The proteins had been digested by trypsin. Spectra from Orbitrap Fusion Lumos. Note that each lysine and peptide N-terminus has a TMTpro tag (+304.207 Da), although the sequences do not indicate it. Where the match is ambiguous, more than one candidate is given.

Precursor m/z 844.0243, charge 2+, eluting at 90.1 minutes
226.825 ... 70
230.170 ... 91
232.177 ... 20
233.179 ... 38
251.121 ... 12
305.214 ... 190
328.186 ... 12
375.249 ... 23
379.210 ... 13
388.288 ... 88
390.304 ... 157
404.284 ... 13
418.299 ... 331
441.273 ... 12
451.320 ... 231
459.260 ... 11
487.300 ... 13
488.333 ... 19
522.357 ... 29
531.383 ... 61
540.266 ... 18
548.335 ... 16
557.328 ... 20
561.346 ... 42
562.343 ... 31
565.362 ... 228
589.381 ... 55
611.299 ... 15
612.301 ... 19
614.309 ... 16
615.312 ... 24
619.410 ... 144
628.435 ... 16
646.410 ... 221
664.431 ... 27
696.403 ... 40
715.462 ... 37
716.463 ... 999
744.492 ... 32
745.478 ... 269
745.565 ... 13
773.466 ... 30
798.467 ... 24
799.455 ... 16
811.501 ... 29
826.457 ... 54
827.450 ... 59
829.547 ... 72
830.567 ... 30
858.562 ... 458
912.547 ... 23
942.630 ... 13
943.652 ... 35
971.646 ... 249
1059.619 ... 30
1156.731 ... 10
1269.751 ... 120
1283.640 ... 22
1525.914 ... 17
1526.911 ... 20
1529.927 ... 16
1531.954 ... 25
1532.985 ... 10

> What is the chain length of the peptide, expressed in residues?
Residue count: 9.

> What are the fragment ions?
451.32 is y1 +K, 565.36 is y2 +N, 664.43 is y3 +V, 811.50 is y4 +F, 912.55 is y5 +T, 1059.62 is y6 +F, 1269.75 is y8 +PI, 418.30 is b1 +I, 628.44 is b3 +PI, 548.34 is y2-NH3, 390.30 is a1, 459.26 is PIFT internal, 305.21 is intact tag

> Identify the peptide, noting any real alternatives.
IPIFTFVNK
Posterior probability: 99%
Further peaks fit a co-eluting peptide: ILDVLIPPAK (2+), giving 522.36 is y2, 531.38 is b2, 619.41 is y3, 646.41 is b3, 716.46 is y4, 745.48 is b4, 829.55 is y5, 858.56 is b5, 942.63 is y6, 971.65 is b6, 1156.73 is y8